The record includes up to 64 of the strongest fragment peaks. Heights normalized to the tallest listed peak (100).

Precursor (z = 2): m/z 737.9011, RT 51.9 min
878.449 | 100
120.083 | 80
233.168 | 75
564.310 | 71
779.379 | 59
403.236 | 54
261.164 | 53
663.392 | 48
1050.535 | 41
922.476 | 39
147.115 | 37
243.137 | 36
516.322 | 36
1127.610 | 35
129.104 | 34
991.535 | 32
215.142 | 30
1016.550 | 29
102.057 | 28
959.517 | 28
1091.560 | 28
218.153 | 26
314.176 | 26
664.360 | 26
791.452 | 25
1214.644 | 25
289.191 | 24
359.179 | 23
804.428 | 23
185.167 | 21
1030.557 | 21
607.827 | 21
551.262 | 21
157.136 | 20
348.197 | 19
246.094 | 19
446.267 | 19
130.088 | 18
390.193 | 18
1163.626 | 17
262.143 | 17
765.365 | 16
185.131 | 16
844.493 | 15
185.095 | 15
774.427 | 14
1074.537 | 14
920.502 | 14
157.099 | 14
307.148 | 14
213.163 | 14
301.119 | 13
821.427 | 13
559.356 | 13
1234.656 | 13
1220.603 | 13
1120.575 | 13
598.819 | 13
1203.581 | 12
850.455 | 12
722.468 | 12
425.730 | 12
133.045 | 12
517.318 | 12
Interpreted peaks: [(147.115, "y1 +K"), (262.143, "y2 +D"), (446.267, "y4 +AI"), (559.356, "y5 +I"), (844.493, "y8 +GEV"), (959.517, "y9 +N(deam)"), (1030.557, "y10 +A"), (1127.610, "y11 +P"), (564.310, "y11²⁺"), (1214.644, "y12 +S"), (607.827, "y12²⁺"), (261.164, "b2 +LF"), (348.197, "b3 +S"), (129.104, "y1-H2O"), (130.088, "y1-NH3"), (598.819, "y12-H2O²⁺"), (233.168, "a2"), (102.057, "Imm-E"), (120.083, "Imm-F")]
Best candidate: LFSPAN(deam)GEVIAIDK - very strong, 99%
Precursor error: +10.9 ppm; Explained intensity: 36%; Backbone bonds with an ion: 9 of 13; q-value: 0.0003; From protein: PTS N-acetylglucosamine transporter subunit IIABC (CKN69_05690, A0A5E9H5C4); Residues: 21-34; Observed mass: 1473.788 Da

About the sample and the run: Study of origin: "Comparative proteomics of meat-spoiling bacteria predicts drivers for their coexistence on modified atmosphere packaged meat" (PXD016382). Proteins were proteolysed with trypsin. MS instrument: Q Exactive HF-X | fragmentation: HCD.